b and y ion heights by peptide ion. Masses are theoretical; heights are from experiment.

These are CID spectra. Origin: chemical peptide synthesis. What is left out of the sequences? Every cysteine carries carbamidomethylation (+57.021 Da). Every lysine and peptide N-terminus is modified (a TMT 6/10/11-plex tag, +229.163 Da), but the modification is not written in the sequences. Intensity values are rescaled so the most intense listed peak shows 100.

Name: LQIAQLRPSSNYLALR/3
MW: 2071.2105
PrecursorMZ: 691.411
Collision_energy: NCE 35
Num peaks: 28
288.203 2 y2
343.254 22 b1
359.240 3 y3
471.313 29 b2
472.324 10 y4
510.777 10 y9^2
526.843 2 b7^2
584.397 36 b3
588.828 5 y10^2
618.885 3 b9^2
635.388 20 y5
645.370 7 y11^2
655.434 37 b4
662.401 10 b10^2
744.918 12 y13^2
749.430 8 y6
783.493 41 b5
800.954 42 b12^2
801.460 80 y14^2
836.462 12 y7
857.496 66 b13^2
865.489 36 y15^2
893.015 73 b14^2
896.577 14 b6
923.495 15 y8
949.557 32 b15^2
1020.547 100 y9
1052.678 2 b7

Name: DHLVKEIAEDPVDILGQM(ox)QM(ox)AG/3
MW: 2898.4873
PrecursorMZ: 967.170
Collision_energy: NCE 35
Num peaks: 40
294.112 1 y3
345.197 11 b1
422.170 2 y4
482.256 2 b2
526.337 3 b5^2
569.206 5 y5
590.858 7 b6^2
595.340 3 b3
647.400 14 b7^2
682.919 7 b8^2
694.409 3 b4
697.264 3 y6
747.440 27 b9^2
754.286 12 y7
804.953 100 b10^2
853.480 7 b11^2
867.370 19 y8
903.014 27 b12^2
980.454 6 y9
1017.070 60 b14^2
1051.666 3 b5
1073.612 80 b15^2
1095.481 5 y10
1102.122 10 b16^2
1103.550 2 y18^2
1153.084 3 y19^2
1166.152 20 b17^2
1180.709 2 b6
1194.549 2 y11
1209.626 1 y20^2
1239.669 16 b18^2
1278.156 4 y21^2
1291.602 15 y12
1293.793 5 b7
1303.699 12 b19^2
1364.830 3 b8
1406.629 2 y13
1493.873 1 b9
1606.709 1 y15
1608.900 6 b10

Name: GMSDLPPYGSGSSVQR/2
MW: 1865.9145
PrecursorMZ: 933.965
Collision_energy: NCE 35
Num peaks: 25
287.192 2 b1
402.246 1 y3
418.232 3 b2
489.278 1 y4
505.264 4 b3
567.781 2 y11^2
576.310 1 y5
620.291 100 b4
633.331 2 y6
720.363 2 y7
733.375 34 b5
777.385 6 y8
830.428 5 b6
940.448 1 y9
1037.501 10 y10
1090.544 3 b8
1134.554 65 y11
1147.566 2 b9
1234.598 1 b10
1247.638 57 y12
1362.665 2 y13
1378.651 1 b12
1449.697 3 y14
1580.737 1 y15
1692.810 2 b15

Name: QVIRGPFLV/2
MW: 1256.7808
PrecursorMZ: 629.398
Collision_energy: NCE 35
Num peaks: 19
231.170 2 y2
358.229 23 b1
363.745 9 b4^2
378.239 2 y3
392.256 6 b5^2
401.253 3 y7^2
440.782 3 b6^2
457.297 17 b2
475.292 2 y4
514.316 37 b7^2
532.313 3 y5
570.381 100 b3
688.414 10 y6
726.482 13 b4
783.504 4 b5
801.498 23 y7
900.567 36 y8
1027.625 7 b7
1140.709 2 b8

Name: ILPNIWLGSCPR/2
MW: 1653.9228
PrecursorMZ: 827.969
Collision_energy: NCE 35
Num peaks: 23
272.172 2 y2
343.254 37 b1
432.202 2 y3
456.338 42 b2
519.234 2 y4
553.391 1 b3
576.256 10 y5
600.303 2 y10^2
656.845 4 y11^2
667.434 7 b4
689.340 8 y6
780.518 13 b5
875.419 16 y7
966.597 8 b6
988.503 5 y8
1079.682 9 b7
1102.546 4 y9
1136.703 3 b8
1199.599 100 y10
1223.735 3 b9
1312.683 38 y11
1383.766 4 b10
1480.818 1 b11